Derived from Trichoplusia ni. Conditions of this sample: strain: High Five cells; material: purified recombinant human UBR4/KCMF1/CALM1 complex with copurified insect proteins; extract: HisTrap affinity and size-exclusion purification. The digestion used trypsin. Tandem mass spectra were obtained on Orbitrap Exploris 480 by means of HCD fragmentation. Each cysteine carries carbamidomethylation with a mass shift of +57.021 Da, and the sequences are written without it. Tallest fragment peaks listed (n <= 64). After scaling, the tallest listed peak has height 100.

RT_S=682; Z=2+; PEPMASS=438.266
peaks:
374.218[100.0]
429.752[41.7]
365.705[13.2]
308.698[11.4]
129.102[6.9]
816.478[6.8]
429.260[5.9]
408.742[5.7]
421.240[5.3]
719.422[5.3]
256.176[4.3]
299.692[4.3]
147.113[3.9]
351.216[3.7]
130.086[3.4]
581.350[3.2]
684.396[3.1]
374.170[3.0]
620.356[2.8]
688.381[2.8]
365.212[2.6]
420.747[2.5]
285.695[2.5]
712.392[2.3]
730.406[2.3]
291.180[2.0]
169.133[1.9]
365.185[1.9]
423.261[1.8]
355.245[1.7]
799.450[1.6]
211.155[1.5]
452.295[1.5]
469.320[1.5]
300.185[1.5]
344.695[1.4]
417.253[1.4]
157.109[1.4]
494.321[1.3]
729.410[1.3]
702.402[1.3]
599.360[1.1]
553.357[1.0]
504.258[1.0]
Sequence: RVVRSMK - confident
Modifications: none
Formula: C36H70N14O9S
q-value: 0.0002
Source protein: Eukaryotic translation initiation factor 3 subunit C (LOC113503061, A0A7E5WK01)
Residues: 41-47
Observed mass: 874.517 Da
Order taken from the database: none
Explained peaks: {"y1-H2O+": 129.10, "y1-NH3+": 130.09, "y1+": 147.11, "b2+": 256.18, "b5-NH3++": 291.18, "b5++": 299.69, "b3+": 355.25, "y3+": 365.19, "b6++": 365.21, "p-H2O++": 429.26, "p-NH3++": 429.75, "b4-NH3+": 494.32, "y4-NH3+": 504.26, "b5-NH3+": 581.35, "y5+": 620.36, "y6-NH3+": 702.40, "b6-NH3+": 712.39, "y6+": 719.42, "b6+": 729.41}